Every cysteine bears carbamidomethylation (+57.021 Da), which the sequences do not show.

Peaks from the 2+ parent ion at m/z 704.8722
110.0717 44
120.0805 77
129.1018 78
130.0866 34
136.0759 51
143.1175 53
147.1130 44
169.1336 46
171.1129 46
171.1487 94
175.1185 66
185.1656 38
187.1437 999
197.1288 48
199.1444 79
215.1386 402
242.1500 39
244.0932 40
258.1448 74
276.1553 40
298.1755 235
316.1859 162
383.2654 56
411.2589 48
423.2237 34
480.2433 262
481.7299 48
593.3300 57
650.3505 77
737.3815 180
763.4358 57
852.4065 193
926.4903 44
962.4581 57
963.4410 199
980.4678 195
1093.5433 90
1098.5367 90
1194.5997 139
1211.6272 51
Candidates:
1. TLTIQDSGIGFT(fo)K	high
Formula: C62H101N15O22
Calculated mass: 1407.7246 Da
Precursor mass error: +3.8 ppm
Intensity explained: 85%
Measured neutral mass: 1407.730 Da
Fragment matches: y1 +K (147.1130) | y2 +T(fo) (276.1553) | y3 +F (423.2237) | y4 +G (480.2433) | y5 +I (593.3300) | y6 +G (650.3505) | y7 +S (737.3815) | y8 +D (852.4065) | y9 +Q (980.4678) | y10 +I (1093.5433) | y11 +T (1194.5997) | b2 +TL (215.1386) | b3 +T (316.1859) | y1-18 (129.1018) | y1-17 (130.0866) | y2-18 (258.1448) | y9-18 (962.4581) | y9-17 (963.4410) | y9-18^2 (481.7299) | b2-18 (197.1288) | b3-18 (298.1755) | b4-18 (411.2589) | a2 (187.1437) | int. GI-28 (143.1175) | int. GI (171.1129) | int. IQ (242.1500) | int. QD (244.0932) | Imm-F (120.0805)

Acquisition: Proteins were subjected to digestion with trypsin. Fragment spectra were generated by HCD and measured on Q Exactive.